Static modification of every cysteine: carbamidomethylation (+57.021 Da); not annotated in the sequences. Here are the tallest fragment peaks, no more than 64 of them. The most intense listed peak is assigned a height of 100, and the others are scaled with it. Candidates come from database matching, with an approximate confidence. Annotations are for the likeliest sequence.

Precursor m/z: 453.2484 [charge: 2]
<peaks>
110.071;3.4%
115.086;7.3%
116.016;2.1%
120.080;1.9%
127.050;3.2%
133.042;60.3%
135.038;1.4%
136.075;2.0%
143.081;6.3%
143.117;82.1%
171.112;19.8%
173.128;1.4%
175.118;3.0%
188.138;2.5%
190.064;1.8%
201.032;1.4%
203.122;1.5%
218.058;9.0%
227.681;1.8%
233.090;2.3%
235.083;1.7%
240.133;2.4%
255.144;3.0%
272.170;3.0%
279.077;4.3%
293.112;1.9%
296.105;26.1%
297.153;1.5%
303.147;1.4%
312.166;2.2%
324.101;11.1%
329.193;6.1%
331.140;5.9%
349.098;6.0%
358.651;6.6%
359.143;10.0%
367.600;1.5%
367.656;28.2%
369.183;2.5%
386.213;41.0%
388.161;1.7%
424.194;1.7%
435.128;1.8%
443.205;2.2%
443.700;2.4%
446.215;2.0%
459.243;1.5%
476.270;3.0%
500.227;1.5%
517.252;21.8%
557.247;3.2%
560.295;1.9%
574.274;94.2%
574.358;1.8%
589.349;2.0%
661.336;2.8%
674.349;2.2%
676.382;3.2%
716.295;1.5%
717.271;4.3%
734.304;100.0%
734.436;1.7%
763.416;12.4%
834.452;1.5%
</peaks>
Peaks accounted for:
a2	115.09
b2	143.08
y4-NH3	459.24
y4	476.27
y5	589.35
y6	676.38
y7	763.42
y8	834.45
Possible identities:
1. AASSLTIDK - 0.90
PTMs: none | Chemical formula: C38H68N10O15 | Calculated monoisotopic mass: 904.4866 Da | Precursor mass error: -4.8 ppm | Share of listed intensity explained: 6% | Protein: POU domain class 2-associating factor 1 (POU2AF1, Q16633) | Observed mass: 904.482 Da | Residues the ladder does not order: T6-K9
Probable second peptide in the scan: GLCGMGGPR (2+, m/z 452.71): b2 171.11, y1 175.12, y2 272.17, y3 329.19, b3 331.14, y4 386.21, b4 388.16, y5 517.25, y6 574.27, y7 734.30

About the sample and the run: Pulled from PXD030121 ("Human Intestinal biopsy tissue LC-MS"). The biological source of the sample is Homo sapiens. Sample details: material: colon biopsy tissue; clinical group: severe ulcerative colitis; treatment: none (no infliximab history). For digestion, trypsin was used. Instrument and fragmentation method: Orbitrap Exploris 480, HCD.